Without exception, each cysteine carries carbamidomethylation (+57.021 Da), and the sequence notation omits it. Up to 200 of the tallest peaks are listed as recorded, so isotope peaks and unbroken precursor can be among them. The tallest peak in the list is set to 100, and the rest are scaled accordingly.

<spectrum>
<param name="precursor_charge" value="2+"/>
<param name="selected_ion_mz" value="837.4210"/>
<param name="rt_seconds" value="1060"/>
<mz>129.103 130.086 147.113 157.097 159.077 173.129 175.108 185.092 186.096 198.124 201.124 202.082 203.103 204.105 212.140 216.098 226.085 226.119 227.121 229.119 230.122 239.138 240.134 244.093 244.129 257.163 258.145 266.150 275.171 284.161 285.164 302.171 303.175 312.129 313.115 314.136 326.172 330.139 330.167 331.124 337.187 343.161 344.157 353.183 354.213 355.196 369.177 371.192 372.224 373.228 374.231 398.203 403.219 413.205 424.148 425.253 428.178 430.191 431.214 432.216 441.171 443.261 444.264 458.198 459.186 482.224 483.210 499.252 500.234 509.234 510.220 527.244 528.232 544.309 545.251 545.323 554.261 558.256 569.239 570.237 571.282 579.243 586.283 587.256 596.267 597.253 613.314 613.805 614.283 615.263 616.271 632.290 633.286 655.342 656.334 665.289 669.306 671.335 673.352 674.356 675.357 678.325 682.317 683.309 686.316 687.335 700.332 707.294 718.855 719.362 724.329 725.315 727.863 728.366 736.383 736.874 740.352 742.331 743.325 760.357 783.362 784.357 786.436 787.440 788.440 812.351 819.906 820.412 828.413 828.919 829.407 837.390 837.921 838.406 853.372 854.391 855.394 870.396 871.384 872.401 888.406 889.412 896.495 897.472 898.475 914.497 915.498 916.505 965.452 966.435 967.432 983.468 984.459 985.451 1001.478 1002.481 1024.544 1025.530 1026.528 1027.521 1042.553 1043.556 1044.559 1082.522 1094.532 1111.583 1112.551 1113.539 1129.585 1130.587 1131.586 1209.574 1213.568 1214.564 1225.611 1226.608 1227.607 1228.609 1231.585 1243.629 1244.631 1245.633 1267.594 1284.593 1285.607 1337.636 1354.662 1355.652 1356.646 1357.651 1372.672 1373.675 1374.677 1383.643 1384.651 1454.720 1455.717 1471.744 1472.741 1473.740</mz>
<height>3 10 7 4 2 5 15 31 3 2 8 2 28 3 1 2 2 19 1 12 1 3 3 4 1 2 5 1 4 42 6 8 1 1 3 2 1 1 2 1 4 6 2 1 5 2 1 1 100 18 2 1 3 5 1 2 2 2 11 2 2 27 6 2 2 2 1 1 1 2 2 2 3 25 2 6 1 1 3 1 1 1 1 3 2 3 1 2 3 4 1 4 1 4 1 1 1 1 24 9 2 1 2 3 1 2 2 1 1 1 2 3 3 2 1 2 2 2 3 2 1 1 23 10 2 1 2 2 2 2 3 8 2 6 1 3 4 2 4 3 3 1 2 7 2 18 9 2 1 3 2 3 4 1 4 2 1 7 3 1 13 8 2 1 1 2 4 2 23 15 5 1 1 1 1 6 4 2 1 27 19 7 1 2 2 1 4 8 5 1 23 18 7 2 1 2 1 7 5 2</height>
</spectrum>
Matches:
1) TTVENSQQLETAPQK	0.99
Mods: none; Molecular formula: C69H116N20O28; Theoretical neutral mass: 1672.8268 Da; Share of listed intensity explained: 85%; Backbone bonds with an ion: 13 of 14; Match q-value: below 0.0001; Precursor neutral mass: 1672.827 Da
Matched peaks: 129.103 (y1-18) | 130.086 (y1-17) | 147.113 (y1) | 173.129 (int TV-28) | 175.108 (a2) | 185.092 (b2-18) | 186.096 (b2-18+i) | 198.124 (int PQ-28) | 201.124 (int TV) | 202.082 (int NS) | 203.103 (b2) | 204.105 (b2+i) | 216.098 (int SQ) | 226.085 (int EN-18) | 226.119 (int PQ) | 227.121 (int PQ+i) | 229.119 (int VE) | 230.122 (int VE+i) | 244.093 (int EN) | 257.163 (y2-18) | 258.145 (y2-17) | 275.171 (y2) | 284.161 (b3-18) | 285.164 (b3-18+i) | 302.171 (b3) | 303.175 (b3+i) | 312.129 (int NSQ-18) | 313.115 (int ENS-18) | 330.139 (int NSQ) | 330.167 (int TVE) | 331.124 (int ENS) | 343.161 (int VEN) | 344.157 (int SQQ) | 353.183 (int QLE-18) | 354.213 (y3-18) | 355.196 (y3-17) | 371.192 (int QLE) | 372.224 (y3) | 373.228 (y3+i) | 374.231 (y3+2i) | 398.203 (int TAPQ) | 403.219 (a4) | 413.205 (b4-18) | 425.253 (y4-18) | 430.191 (int VENS) | 431.214 (b4) | 432.216 (b4+i) | 443.261 (y4) | 444.264 (y4+i) | 458.198 (int NSQQ) | 459.186 (int ENSQ) | 499.252 (int QQLE) | 527.244 (b5-18) | 528.232 (b5-17) | 544.309 (y5) | 545.251 (b5) | 613.314 (y11-18^2) | 613.805 (y11-17^2) | 614.283 (b6-18) | 615.263 (b6-17) | 616.271 (b6-17+i) | 632.290 (b6) | 633.286 (b6+i) | 655.342 (y6-18) | 656.334 (y6-18+i) | 673.352 (y6) | 674.356 (y6+i) | 675.357 (y6+2i) | 678.325 (y12-17^2) | 727.863 (y13-17^2) | 728.366 (y13-17^2+i) | 742.331 (b7-18) | 743.325 (b7-17) | 786.436 (y7) | 787.440 (y7+i) | 788.440 (y7+2i) | 828.413 (parent-18^2) | 828.919 (parent-18^2+i) | 829.407 (parent-18^2+2i) | 870.396 (b8-18) | 871.384 (b8-17) | 872.401 (b8-17+i) | 888.406 (b8) | 889.412 (b8+i) | 897.472 (y8-17) | 898.475 (y8-17+i) | 914.497 (y8) | 915.498 (y8+i) | 916.505 (y8+2i) | 984.459 (b9-17) | 985.451 (b9-17+i) | 1024.544 (y9-18) | 1025.530 (y9-17) | 1026.528 (y9-17+i) | 1027.521 (y9-17+2i) | 1042.553 (y9) | 1043.556 (y9+i) | 1044.559 (y9+2i) | 1111.583 (y10-18) | 1129.585 (y10) | 1130.587 (y10+i) | 1131.586 (y10+2i) | 1213.568 (b11-18) | 1214.564 (b11-17) | 1225.611 (y11-18) | 1226.608 (y11-17) | 1227.607 (y11-17+i) | 1228.609 (y11-17+2i) | 1231.585 (b11) | 1243.629 (y11) | 1244.631 (y11+i) | 1245.633 (y11+2i) | 1354.662 (y12-18) | 1355.652 (y12-17) | 1356.646 (y12-17+i) | 1357.651 (y12-17+2i) | 1372.672 (y12) | 1373.675 (y12+i) | 1374.677 (y12+2i) | 1454.720 (y13-17) | 1455.717 (y13-17+i) | 1471.744 (y13) | 1472.741 (y13+i) | 1473.740 (y13+2i)

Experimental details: Sample species: Photorhabdus laumondii. Cleaved with trypsin. Data acquired on Q Exactive.